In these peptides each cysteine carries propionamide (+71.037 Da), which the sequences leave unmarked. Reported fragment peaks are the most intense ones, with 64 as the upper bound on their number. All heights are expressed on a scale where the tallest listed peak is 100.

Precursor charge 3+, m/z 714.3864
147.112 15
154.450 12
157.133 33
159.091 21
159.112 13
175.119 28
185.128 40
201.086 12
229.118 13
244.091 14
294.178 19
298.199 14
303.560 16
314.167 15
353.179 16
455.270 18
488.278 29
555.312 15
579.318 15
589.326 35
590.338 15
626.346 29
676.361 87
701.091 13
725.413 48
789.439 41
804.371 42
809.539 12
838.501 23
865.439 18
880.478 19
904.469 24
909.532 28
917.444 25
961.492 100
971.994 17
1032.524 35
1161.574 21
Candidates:
#1 ALELQAVIAAEAGDLSTALER [0.99]
Modifications: none
Theoretical neutral mass: 2140.1376 Da
Matched intensity: 68%
Bond coverage: 16 of 20
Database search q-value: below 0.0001
Protein match: Tetratricopeptide repeat protein 36 (TTC36, Q3SZV0)
Neutral mass: 2140.137 Da
Order not shown by the fragments: A1-L2, L4-Q5, A18-E20
Explained peaks:
147.112 15 ?
154.450 12 ?
157.133 33 a2+
159.091 21 ?
159.112 13 ?
175.119 28 y1+
185.128 40 b2+
201.086 12 AE internal
229.118 13 DL internal
244.091 14 AGD internal
294.178 19 ?
298.199 14 ?
303.560 16 ?
314.167 15 b3+
353.179 16 ?
455.270 18 ?
488.278 29 y4+
555.312 15 b5+
579.318 15 ?
589.326 35 y5+
590.338 15 ?
626.346 29 b6+
676.361 87 y6+
701.091 13 ?
725.413 48 b7+
789.439 41 y7+
804.371 42 ?
809.539 12 ?
838.501 23 b8+
865.439 18 ?
880.478 19 ?
904.469 24 y8+
909.532 28 b9+
917.444 25 ?
961.492 100 y9+
971.994 17 ?
1032.524 35 y10+
1161.574 21 y11+

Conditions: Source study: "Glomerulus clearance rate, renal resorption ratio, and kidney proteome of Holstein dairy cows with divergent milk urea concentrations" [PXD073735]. Organism of origin: Bos taurus. Experimental condition: strain: German Holstein; material: kidney cortex and medulla; medium: total mixed ration, 15% crude protein. Digestion: trypsin. Instrument: Q Exactive HF.